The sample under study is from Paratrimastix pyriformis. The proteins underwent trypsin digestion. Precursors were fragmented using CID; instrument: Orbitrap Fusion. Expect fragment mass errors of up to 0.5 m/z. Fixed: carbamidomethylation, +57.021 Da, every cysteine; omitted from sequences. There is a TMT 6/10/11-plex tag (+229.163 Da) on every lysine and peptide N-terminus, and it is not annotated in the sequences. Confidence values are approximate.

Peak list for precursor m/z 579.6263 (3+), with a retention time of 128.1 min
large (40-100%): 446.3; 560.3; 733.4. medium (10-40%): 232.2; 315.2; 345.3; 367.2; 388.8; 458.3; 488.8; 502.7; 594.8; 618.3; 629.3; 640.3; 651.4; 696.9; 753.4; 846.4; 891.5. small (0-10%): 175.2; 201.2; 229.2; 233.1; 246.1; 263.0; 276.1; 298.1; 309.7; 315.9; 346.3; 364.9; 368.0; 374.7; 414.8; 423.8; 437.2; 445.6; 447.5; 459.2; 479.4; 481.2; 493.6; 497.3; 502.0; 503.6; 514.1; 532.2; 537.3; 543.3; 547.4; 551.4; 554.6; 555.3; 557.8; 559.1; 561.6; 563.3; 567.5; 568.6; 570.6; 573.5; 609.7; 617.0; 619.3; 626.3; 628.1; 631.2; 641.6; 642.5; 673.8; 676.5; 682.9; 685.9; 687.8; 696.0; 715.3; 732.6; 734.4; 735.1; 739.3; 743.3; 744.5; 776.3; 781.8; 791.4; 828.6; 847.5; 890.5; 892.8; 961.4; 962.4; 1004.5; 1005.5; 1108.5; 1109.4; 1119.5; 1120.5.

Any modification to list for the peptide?
No modifications to list.

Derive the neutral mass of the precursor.
1735.857 Da. Working: subtract the proton mass 1.00728 from the m/z, then multiply by 3.

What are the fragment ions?
232.2 is y_2, 345.3 is y_3, 458.3 is y_4, 618.3 is y_5, 309.7 is y_5++, 733.4 is y_6, 846.4 is y_7, 423.8 is y_7++, 961.4 is y_8, 481.2 is y_8++, 1108.5 is y_9, 629.3 is b_3, 315.2 is b_3++, 776.3 is b_4, 388.8 is b_4++, 891.5 is b_5, 446.3 is b_5++, 1004.5 is b_6, 502.7 is b_6++, 1119.5 is b_7, 560.3 is b_7++, 640.3 is b_8++, 696.9 is b_9++, 753.4 is b_10++, 715.3 is y_6-H2O, 367.2 is b_1 or y_6++, 459.2 is y_4 13C, 619.3 is y_5 13C, 734.4 is y_6 13C, 847.5 is y_7 13C, 962.4 is y_8 13C, 1005.5 is b_6 13C, 1109.4 is y_9 13C, 1120.5 is b_7 13C

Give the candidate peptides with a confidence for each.
HFDFDIDCILGR
Match probability: 0.99
Could also be: none

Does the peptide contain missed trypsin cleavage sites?
There are none.

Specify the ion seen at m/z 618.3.
What appears at m/z 618.3 is y_5, namely the last 5 residues (CILGR), charge 1+.

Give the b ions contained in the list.
b3, b4, b5, b6, b7, b8, b9 and b10.